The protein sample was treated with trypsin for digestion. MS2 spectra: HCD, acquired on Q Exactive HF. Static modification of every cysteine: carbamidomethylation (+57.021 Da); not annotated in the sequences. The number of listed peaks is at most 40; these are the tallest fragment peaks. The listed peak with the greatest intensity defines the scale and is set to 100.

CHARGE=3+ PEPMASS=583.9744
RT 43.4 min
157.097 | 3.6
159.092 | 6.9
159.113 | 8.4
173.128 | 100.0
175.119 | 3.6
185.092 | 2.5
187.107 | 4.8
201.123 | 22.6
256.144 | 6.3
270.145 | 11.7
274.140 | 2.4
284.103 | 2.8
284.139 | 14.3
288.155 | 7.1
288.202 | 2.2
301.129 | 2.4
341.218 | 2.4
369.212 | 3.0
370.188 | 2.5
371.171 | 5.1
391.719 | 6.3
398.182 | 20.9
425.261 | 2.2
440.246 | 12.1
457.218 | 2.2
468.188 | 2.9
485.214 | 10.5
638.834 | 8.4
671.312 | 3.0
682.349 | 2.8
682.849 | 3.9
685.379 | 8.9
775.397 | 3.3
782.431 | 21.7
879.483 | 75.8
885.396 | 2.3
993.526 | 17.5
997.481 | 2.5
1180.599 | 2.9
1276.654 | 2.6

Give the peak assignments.
175.12 y1+, 288.20 y2+, 425.26 y3+, 685.38 y5+, 782.43 y6+, 391.72 y6++, 879.48 y7+, 440.25 y7++, 993.53 y8+, 1276.65 y10+, 638.83 y10++, 682.35 y11++, 775.40 y13++, 201.12 b2+, 288.16 b3+, 270.15 b3-H2O+, 369.21 b4-H2O+, 173.13 a2+, 157.10 int(SP-CO), 159.11 int(SV-CO), 185.09 int(SP), 187.11 int(SV), 256.14 int(PW-CO), 274.14 int(SVS), 284.14 int(PW), 301.13 int(WN), 371.17 int(SPW), 398.18 int(PWN), 485.21 int(SPWN), 159.09 imm(W), 682.85 y11++ iso1

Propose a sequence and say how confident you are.
SISVSPWNPPPYHLR [almost certain]